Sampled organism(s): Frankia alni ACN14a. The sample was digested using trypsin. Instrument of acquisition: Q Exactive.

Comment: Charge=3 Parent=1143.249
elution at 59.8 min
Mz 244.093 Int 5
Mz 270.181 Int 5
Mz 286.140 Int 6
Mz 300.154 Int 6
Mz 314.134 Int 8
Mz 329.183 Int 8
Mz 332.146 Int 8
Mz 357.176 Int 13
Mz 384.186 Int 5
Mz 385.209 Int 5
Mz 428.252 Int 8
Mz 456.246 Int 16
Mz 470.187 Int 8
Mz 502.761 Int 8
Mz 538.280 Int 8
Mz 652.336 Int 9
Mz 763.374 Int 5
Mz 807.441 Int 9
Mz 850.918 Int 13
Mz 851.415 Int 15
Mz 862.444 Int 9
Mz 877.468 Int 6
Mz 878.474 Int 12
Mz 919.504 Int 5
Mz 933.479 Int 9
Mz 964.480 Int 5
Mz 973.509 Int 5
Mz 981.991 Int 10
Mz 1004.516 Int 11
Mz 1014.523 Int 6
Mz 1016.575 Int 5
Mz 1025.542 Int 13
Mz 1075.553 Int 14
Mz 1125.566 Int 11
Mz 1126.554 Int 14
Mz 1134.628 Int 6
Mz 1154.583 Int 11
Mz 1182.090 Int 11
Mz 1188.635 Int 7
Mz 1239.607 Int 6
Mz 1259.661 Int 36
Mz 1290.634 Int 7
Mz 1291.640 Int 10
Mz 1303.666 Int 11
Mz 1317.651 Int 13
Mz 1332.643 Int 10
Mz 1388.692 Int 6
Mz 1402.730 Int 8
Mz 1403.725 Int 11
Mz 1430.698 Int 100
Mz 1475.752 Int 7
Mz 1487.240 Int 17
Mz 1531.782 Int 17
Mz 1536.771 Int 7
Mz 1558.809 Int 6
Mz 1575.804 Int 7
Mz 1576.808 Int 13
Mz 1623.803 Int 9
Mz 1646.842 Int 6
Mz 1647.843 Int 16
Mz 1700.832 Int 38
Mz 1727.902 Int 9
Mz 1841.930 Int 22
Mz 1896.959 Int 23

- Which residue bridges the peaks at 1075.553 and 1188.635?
  The difference is 113.082, which corresponds to leucine or isoleucine (L/I), residue mass 113.084.

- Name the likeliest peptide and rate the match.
  SHPGLAAEVAAALDVEPVPTNAYEFASGEIFVR (prob. 0.99)

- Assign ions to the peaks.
  300.154 int AEV; 384.186 int PTNA; 385.209 int LAAE; 502.761 b11(2+); 538.280 b12(2+); 652.336 b14(2+); 763.374 b8; 807.441 y7; 850.918 y15(2+); 851.415 y15(2+) isotope; 862.444 b9; 878.474 y8; 933.479 b10; 1004.516 b11; 1025.542 y9; 1075.553 b12; 1154.583 y10; 1188.635 b13; 1239.607 y23-17(2+); 1303.666 b14; 1317.651 y11; 1388.692 y12; 1402.730 b15; 1531.782 b16; 1700.832 y15; 1727.902 b18; 1896.959 y17
Probable co-eluting peptide: LLLANLATALFEHGGITTTEAK/2 at m/z 1142.64, with 877.468 y9; 1014.523 y10; 1290.634 y12; 1403.725 y13; 1575.804 y15; 1646.842 y16